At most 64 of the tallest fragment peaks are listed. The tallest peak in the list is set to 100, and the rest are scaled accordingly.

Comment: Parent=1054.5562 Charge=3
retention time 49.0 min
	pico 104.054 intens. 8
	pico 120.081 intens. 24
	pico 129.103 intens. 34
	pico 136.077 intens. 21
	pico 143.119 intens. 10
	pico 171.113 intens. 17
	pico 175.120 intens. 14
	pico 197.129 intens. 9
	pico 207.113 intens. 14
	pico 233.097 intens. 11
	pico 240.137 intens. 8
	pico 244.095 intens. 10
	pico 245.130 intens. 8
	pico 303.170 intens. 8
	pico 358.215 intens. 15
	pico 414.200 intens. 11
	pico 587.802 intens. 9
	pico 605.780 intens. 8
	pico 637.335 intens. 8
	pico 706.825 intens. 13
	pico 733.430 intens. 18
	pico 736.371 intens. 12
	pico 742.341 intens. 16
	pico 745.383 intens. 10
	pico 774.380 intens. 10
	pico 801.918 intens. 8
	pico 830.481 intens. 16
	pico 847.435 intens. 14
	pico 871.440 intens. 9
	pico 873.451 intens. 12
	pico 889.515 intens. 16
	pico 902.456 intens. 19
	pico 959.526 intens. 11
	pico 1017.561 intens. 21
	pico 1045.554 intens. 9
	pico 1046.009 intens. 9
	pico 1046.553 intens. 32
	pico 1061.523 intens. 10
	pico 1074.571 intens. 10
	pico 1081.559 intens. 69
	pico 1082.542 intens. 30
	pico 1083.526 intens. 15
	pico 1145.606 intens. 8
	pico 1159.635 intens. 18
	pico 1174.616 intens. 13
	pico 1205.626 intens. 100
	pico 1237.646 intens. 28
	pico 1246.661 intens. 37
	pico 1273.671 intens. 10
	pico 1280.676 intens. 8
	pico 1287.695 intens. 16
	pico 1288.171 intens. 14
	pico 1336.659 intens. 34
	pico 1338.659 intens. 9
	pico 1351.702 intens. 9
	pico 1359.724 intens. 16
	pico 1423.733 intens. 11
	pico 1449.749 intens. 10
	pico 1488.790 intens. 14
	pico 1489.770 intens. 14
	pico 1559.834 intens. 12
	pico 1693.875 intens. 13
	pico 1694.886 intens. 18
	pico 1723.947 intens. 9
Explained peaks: {"y1": 175.12, "y7": 830.48, "y8": 959.53, "y9": 1046.55, "y10": 1159.64, "y11": 1246.66, "y12": 1359.72, "y13": 1488.79, "y14": 1559.83, "y24++": 1287.70, "y25++": 1351.70, "b2": 233.10, "b7": 774.38, "b8": 873.45, "b10": 1061.52, "b11": 1174.62, "b11++": 587.80, "b12": 1273.67, "b12++": 637.34, "b14++": 745.38, "b15++": 801.92, "b14-H2O++": 736.37, "immonium M": 104.05}
Leading candidate: TMVQKGEVGMLVSELAEISISEGEEVKLR
Probability: 0.99
Calculated monoisotopic mass: 3160.6360 Da | Precursor error: +3.4 ppm | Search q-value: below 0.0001 | Organism: Methanococcus maripaludis | Observed mass: 3160.647 Da
Probable second peptide in the scan: VATIANDWGVPLLAM[Oxidation]MYAR, charge 2, m/z 1054.55; its peaks: b2 171.11, b8 871.44, y9 1081.56, y11 1237.65, y12 1423.73

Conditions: Organisms in this study: Nitratidesulfovibrio vulgaris str. Hildenborough and Methanococcus maripaludis S2. Recorded for this sample: material: whole cells; medium: CCMA medium, anaerobic, 37 °C; time: stationary phase. Peptides were generated by digestion with trypsin. Acquired on Orbitrap Exploris 480 with HCD.